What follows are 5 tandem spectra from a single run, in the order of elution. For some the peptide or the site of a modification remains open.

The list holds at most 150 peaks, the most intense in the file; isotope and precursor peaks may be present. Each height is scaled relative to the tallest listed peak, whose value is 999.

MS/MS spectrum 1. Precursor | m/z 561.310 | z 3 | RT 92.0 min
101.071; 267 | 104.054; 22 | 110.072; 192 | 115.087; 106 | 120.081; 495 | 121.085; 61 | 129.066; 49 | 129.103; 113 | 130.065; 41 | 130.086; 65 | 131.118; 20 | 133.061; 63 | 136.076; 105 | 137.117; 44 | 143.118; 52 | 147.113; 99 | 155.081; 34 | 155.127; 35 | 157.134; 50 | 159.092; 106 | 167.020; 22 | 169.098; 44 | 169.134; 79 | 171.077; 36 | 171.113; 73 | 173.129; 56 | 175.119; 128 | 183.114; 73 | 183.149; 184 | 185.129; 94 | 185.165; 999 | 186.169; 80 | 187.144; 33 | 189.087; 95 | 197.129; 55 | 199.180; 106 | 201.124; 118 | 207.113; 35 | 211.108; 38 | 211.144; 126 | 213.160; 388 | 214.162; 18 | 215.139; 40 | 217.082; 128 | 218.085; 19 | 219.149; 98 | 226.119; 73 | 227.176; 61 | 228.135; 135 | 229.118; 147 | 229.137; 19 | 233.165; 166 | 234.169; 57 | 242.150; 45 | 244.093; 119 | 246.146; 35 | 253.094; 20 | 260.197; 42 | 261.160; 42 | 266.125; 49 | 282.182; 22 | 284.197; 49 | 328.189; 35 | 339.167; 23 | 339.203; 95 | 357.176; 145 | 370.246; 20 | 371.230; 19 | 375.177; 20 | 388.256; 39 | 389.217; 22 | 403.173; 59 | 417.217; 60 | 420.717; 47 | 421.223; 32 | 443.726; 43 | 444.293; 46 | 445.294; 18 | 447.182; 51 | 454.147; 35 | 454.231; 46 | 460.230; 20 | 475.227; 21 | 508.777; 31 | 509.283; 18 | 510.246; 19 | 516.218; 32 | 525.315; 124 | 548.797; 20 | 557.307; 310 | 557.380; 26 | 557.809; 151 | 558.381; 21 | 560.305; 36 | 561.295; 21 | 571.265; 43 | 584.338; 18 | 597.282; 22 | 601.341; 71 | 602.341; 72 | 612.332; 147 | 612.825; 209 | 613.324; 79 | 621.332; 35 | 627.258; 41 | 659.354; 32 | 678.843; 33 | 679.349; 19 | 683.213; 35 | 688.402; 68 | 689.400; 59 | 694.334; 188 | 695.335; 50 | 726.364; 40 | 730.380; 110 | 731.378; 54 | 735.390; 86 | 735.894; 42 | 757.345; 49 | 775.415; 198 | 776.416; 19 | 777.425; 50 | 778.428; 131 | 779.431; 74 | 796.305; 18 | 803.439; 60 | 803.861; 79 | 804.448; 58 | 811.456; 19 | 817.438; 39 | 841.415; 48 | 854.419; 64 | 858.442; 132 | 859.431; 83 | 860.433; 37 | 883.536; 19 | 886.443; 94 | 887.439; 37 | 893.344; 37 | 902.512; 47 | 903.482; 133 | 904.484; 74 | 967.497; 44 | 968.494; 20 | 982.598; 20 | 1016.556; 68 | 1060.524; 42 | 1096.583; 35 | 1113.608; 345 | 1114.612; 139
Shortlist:
* LVLN(+0.98)QPLQSYHQLK (prob. 0.80)
* LVLNQ(+0.98)PLQSYHQLK (prob. 0.10)
The fragments leave the site open.
Identified fragments, taking the likeliest candidate: 147.11 (y(1)), 260.20 (y(2)), 388.26 (y(3)), 525.32 (y(4)), 775.42 (y(6)), 903.48 (y(7)), 1016.56 (y(8)), 508.78 (y(8)^2+), 1113.61 (y(9)), 557.31 (y(9)^2+), 621.33 (y(10)^2+), 678.84 (y(11)^2+), 735.39 (y(12)^2+), 213.16 (b(2)), 129.10 (y(1)-H2O), 130.09 (y(1)-NH3), 370.25 (y(3)-H2O), 371.23 (y(3)-NH3), 886.44 (y(7)-NH3), 443.73 (y(7)-NH3^2+), 1096.58 (y(9)-NH3), 548.80 (y(9)-NH3^2+), 612.33 (y(10)-H2O^2+), 612.83 (y(10)-NH3^2+), 185.17 (a(2)), 328.19 (internal VLN(+0.98)), 339.20 (internal QPL), 357.18 (internal LN(+0.98)Q), 454.23 (internal LN(+0.98)QP), 516.22 (internal QSYH), 101.07 (imm Q), 110.07 (imm H), 136.08 (imm Y), 186.17 (a(2) 13C), 214.16 (b(2) 13C), 509.28 (y(8)^2+ 13C), 557.81 (y(9)^2+ 13C), 613.32 (y(10)-NH3^2+ 13C), 679.35 (y(11)^2+ 13C), 735.89 (y(12)^2+ 13C), 776.42 (y(6) 13C), 887.44 (y(7)-NH3 13C), 904.48 (y(7) 13C), 1114.61 (y(9) 13C)

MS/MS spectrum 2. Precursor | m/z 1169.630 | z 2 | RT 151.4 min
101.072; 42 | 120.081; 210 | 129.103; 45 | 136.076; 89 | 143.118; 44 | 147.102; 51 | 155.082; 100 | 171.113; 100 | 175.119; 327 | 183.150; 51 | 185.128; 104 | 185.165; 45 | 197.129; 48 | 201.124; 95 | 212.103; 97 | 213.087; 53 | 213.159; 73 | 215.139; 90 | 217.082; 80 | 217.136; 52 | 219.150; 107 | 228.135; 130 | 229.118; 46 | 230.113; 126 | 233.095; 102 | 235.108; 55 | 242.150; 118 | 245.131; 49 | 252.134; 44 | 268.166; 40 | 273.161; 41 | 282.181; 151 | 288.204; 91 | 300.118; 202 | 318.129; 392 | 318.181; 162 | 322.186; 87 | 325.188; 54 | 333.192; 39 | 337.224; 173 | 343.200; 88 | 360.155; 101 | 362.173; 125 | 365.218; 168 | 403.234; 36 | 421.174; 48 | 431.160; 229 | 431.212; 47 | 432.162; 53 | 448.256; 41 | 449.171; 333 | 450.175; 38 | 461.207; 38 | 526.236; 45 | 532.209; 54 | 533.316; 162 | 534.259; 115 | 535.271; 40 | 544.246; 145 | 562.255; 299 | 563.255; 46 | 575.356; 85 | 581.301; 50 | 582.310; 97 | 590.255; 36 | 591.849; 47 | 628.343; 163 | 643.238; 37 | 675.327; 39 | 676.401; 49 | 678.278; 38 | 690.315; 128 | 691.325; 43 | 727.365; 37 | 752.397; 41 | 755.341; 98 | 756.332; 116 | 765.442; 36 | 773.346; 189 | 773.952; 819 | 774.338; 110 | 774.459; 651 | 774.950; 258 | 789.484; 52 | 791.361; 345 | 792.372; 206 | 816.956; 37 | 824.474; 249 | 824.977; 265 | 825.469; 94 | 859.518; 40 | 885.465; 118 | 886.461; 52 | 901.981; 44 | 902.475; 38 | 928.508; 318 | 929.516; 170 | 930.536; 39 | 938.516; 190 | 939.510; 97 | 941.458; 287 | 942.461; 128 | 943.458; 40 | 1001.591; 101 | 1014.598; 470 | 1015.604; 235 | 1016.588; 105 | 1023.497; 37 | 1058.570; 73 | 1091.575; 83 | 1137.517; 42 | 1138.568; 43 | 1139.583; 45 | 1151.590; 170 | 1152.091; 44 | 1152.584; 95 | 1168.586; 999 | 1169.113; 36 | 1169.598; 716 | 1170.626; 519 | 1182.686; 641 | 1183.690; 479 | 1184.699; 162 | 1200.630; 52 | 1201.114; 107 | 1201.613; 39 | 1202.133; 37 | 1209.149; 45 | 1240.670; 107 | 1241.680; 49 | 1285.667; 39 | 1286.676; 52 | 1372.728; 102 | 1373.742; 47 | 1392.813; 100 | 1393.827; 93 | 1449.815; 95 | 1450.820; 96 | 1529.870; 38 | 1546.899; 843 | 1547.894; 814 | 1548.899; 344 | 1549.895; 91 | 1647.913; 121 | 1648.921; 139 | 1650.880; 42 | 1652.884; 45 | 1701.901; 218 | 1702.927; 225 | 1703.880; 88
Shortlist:
* TDTMIQTPGPLPAPQLTSTVLR isolated at M+1 (prob. 0.90)
Identified fragments: 175.12 (y(1)), 288.20 (y(2)), 575.36 (y(5)), 676.40 (y(6)), 789.48 (y(7)), 1014.60 (y(9)), 1182.69 (y(11)), 591.85 (y(11)^2+), 1392.81 (y(13)), 1546.90 (y(15)), 773.95 (y(15)^2+), 824.47 (y(16)^2+), 217.08 (b(2)), 318.13 (b(3)), 449.17 (b(4)), 562.26 (b(5)), 690.32 (b(6)), 791.36 (b(7)), 1529.87 (y(15)-NH3), 765.44 (y(15)-NH3^2+), 300.12 (b(3)-H2O), 431.16 (b(4)-H2O), 544.25 (b(5)-H2O), 773.35 (b(7)-H2O), 774.34 (b(7)-NH3), 421.17 (a(4)), 534.26 (a(5)), 155.08 (internal PG), 185.17 (internal VL-CO), 197.13 (internal LT-H2O), 201.12 (internal TV), 212.10 (internal QT-H2O), 213.16 (internal VL), 215.14 (internal LT), 217.14 (internal MI-CO), 230.11 (internal QT), 233.10 (internal TM), 242.15 (internal IQ), 245.13 (internal MI), 252.13 (internal PGP), 268.17 (internal GPL), 282.18 (internal LPA), 325.19 (internal IQT-H2O), 343.20 (internal IQT), 365.22 (internal PGPL), 461.21 (internal DTMI), 101.07 (imm Q), 432.16 (b(4)-H2O 13C), 450.18 (b(4) 13C), 563.26 (b(5) 13C), 774.46 (y(15)^2+ 13C), 792.37 (b(7) 13C), 824.98 (y(16)^2+ 13C), 1015.60 (y(9) 13C), 1183.69 (y(11) 13C), 1184.70 (y(11) 13C2), 1393.83 (y(13) 13C), 1547.89 (y(15) 13C), 1548.90 (y(15) 13C2), 1549.90 (y(15) 13C3)

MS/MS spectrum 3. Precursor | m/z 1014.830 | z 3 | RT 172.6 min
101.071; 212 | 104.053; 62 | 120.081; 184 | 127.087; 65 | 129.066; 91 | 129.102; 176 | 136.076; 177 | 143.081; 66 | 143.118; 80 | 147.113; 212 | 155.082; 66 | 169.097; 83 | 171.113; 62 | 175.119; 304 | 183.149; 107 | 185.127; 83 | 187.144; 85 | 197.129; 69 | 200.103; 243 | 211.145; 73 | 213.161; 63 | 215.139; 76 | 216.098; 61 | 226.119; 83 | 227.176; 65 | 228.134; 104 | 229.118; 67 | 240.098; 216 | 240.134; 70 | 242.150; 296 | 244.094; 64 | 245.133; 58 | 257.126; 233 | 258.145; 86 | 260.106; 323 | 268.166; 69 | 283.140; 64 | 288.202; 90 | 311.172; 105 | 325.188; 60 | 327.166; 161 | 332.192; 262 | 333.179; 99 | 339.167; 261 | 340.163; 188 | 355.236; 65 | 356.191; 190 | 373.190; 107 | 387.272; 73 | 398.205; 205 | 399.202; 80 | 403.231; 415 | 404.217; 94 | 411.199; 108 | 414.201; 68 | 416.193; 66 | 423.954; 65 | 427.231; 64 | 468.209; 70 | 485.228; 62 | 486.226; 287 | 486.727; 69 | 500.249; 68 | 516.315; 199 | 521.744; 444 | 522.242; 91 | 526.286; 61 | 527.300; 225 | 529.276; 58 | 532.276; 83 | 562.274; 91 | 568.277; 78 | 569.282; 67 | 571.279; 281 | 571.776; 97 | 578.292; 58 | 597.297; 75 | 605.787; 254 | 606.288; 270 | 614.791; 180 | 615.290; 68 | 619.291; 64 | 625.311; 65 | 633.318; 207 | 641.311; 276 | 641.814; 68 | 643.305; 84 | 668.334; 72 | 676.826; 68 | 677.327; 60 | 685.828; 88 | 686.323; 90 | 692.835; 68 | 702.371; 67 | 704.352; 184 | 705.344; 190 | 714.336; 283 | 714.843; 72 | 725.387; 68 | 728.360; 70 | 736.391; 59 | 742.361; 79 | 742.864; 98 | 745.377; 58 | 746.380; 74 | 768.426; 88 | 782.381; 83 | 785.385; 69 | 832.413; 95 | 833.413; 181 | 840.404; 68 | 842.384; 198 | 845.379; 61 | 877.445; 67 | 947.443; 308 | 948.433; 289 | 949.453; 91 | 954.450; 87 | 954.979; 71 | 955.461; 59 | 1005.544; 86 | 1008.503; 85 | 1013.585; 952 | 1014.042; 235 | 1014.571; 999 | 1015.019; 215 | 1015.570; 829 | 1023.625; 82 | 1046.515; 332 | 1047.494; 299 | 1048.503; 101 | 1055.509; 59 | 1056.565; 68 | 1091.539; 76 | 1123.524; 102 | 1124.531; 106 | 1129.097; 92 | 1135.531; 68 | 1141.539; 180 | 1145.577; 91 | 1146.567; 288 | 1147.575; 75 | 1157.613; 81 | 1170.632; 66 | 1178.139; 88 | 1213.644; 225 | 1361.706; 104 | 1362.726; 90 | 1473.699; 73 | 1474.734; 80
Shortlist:
* QQVEGTAQEAVSAAGAAAQQVVDQATEAGQK isolated at M+1 (prob. 0.60)
* QQVEGTAQEAVSAAGAAAQ(+0.98)QVVDQATEAGQK (prob. 0.15)
* QQVEGTAQEAVSAAGAAAQQ(+0.98)VVDQATEAGQK (prob. 0.10)
Identified fragments, taking the likeliest candidate: 147.11 (y(1)), 332.19 (y(3)), 403.23 (y(4)), 532.28 (y(5)), 633.32 (y(6)), 704.35 (y(7)), 832.41 (y(8)), 947.44 (y(9)), 1046.52 (y(10)), 1145.58 (y(11)), 257.13 (b(2)), 356.19 (b(3)), 485.23 (b(4)), 643.31 (b(6)), 714.34 (b(7)), 842.38 (b(8)), 1141.54 (b(11)), 129.10 (y(1)-H2O), 258.15 (y(2)-NH3), 692.84 (y(13)-NH3^2+), 728.36 (y(14)-NH3^2+), 1091.54 (y(23)-H2O^2+), 240.10 (b(2)-NH3), 339.17 (b(3)-NH3), 468.21 (b(4)-NH3), 1123.52 (b(11)-H2O), 1124.53 (b(11)-NH3), 101.07 (a(1)), 1008.50 (parent-H2O^3+), 200.10 (internal AAG), 427.23 (internal AQQV), 833.41 (y(8) 13C)

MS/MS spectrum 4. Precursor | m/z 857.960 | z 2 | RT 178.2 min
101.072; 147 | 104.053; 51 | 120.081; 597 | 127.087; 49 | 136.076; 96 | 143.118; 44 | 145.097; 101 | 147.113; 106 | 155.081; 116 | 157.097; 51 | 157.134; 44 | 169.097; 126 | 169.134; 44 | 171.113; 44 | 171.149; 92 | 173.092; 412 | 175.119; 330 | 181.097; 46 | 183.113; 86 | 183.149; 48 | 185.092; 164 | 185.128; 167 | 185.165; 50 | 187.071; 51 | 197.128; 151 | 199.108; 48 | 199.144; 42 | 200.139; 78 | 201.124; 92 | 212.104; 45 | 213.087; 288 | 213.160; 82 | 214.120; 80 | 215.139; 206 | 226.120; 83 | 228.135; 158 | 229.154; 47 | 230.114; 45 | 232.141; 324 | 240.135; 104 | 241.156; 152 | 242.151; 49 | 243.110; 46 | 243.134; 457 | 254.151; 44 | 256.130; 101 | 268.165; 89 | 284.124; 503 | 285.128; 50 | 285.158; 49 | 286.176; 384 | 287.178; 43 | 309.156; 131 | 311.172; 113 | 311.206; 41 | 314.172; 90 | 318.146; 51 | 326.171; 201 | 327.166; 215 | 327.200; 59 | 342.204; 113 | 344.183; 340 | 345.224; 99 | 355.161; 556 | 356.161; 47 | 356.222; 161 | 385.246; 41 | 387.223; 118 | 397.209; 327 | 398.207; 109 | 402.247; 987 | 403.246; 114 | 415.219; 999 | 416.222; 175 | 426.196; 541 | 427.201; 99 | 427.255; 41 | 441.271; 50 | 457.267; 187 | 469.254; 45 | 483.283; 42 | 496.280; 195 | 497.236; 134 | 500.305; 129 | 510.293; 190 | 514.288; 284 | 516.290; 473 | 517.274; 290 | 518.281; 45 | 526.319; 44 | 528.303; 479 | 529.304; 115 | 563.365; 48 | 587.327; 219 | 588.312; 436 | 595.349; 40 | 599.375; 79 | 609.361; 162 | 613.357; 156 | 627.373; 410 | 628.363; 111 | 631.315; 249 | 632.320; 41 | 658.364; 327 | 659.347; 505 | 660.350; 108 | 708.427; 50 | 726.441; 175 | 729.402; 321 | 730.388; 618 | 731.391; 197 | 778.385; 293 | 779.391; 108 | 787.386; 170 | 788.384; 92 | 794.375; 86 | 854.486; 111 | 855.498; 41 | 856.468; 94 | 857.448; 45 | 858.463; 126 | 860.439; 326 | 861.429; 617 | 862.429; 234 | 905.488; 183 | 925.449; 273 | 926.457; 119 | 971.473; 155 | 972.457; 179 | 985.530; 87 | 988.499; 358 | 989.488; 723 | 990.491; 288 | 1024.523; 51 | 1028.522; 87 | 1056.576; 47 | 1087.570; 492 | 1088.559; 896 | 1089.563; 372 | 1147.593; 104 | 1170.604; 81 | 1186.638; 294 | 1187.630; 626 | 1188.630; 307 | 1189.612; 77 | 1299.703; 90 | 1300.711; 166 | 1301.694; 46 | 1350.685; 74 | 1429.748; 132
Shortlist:
* TAIEIVVQMAAAN(+0.98)GIGR (prob. 0.99)
Identified fragments: 175.12 (y(1)), 232.14 (y(2)), 345.22 (y(3)), 402.25 (y(4)), 517.27 (y(5)), 588.31 (y(6)), 659.35 (y(7)), 730.39 (y(8)), 861.43 (y(9)), 989.49 (y(10)), 1088.56 (y(11)), 1187.63 (y(12)), 1300.71 (y(13)), 1429.75 (y(14)), 173.09 (b(2)), 286.18 (b(3)), 415.22 (b(4)), 528.30 (b(5)), 627.37 (b(6)), 726.44 (b(7)), 985.53 (b(9)), 1056.58 (b(10)), 972.46 (y(10)-NH3), 1170.60 (y(12)-NH3), 155.08 (b(2)-H2O), 268.17 (b(3)-H2O), 397.21 (b(4)-H2O), 510.29 (b(5)-H2O), 609.36 (b(6)-H2O), 708.43 (b(7)-H2O), 145.10 (a(2)), 387.22 (a(4)), 500.31 (a(5)), 599.38 (a(6)), 143.12 (internal GI-CO), 157.13 (internal AI-CO), 171.11 (internal GI), 171.15 (internal VV-CO), 185.13 (internal AI), 185.17 (internal IV-CO), 187.07 (internal AN(+0.98)), 199.14 (internal VV), 200.14 (internal VQ-CO), 213.16 (internal IV), 214.12 (internal AAA), 215.14 (internal IE-CO), 228.14 (internal VQ), 243.13 (internal IE), 314.17 (internal AIE), 342.20 (internal EIV), 427.26 (internal AIEI), 441.27 (internal EIVV), 101.07 (imm Q), 104.05 (imm M), 287.18 (b(3) 13C), 403.25 (y(4) 13C), 416.22 (b(4) 13C), 518.28 (y(5) 13C), 529.30 (b(5) 13C), 660.35 (y(7) 13C), 731.39 (y(8) 13C), 862.43 (y(9) 13C), 990.49 (y(10) 13C), 1089.56 (y(11) 13C), 1188.63 (y(12) 13C)

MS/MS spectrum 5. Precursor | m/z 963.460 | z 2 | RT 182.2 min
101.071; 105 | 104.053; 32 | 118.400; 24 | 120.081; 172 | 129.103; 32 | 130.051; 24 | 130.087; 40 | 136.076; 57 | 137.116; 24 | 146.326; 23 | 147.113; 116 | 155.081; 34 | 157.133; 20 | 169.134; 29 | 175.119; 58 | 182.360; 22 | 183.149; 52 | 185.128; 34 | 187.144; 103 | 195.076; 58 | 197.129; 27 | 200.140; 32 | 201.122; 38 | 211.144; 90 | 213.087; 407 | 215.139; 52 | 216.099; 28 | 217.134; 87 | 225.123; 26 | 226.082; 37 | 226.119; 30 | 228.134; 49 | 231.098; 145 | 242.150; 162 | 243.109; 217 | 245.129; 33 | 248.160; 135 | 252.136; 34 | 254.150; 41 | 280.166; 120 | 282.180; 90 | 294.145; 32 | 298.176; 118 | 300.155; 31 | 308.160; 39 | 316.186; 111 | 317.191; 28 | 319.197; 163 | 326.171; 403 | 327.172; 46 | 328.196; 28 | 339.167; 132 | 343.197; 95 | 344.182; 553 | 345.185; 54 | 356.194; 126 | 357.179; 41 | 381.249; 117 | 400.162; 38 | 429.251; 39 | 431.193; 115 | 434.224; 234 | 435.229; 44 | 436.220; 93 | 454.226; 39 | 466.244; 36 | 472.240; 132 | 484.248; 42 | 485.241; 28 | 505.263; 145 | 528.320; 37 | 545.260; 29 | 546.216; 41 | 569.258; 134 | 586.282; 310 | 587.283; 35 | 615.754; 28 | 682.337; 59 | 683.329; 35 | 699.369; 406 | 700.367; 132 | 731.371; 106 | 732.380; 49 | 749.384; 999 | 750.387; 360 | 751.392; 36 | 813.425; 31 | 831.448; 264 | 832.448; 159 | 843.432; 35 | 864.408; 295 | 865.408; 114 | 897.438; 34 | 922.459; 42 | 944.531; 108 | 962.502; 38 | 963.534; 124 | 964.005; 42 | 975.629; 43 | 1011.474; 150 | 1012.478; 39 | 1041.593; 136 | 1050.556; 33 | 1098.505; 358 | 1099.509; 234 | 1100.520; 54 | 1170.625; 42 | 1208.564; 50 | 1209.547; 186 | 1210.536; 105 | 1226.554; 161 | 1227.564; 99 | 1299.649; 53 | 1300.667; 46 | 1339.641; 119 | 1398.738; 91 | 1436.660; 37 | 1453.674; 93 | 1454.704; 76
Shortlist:
* (+43.01)-STIQNLQSFDPFADATK (prob. 0.99)
Identified fragments: 147.11 (y(1)), 248.16 (y(2)), 319.20 (y(3)), 434.22 (y(4)), 505.26 (y(5)), 749.38 (y(7)), 864.41 (y(8)), 1011.47 (y(9)), 1098.51 (y(10)), 1226.55 (y(11)), 1339.64 (y(12)), 1453.67 (y(13)), 129.10 (y(1)-H2O), 130.09 (y(1)-NH3), 731.37 (y(7)-H2O), 1208.56 (y(11)-H2O), 1209.55 (y(11)-NH3), 1436.66 (y(13)-NH3), 569.26 (b(5)-H2O), 683.33 (b(6)-NH3), 897.44 (b(8)-H2O), 343.20 (internal TIQ), 356.19 (internal IQN), 431.19 (internal DPFA), 484.25 (internal QNLQ), 101.07 (imm Q), 120.08 (imm F), 435.23 (y(4) 13C), 732.38 (y(7)-H2O 13C), 750.39 (y(7) 13C), 751.39 (y(7) 13C2), 865.41 (y(8) 13C), 1012.48 (y(9) 13C), 1099.51 (y(10) 13C), 1100.52 (y(10) 13C2), 1227.56 (y(11) 13C)

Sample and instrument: Species sampled: Homo sapiens. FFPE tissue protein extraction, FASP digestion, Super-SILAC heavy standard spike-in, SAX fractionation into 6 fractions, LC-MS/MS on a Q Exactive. Sample conditions: material: prostate tissue, FFPE radical prostatectomy; method: Super-SILAC spike-in standard, Q Exactive; extract: whole cell protein extract, FASP digest, SAX fractionation. The digestion used trypsin. The technique used to fragment the peptides was HCD.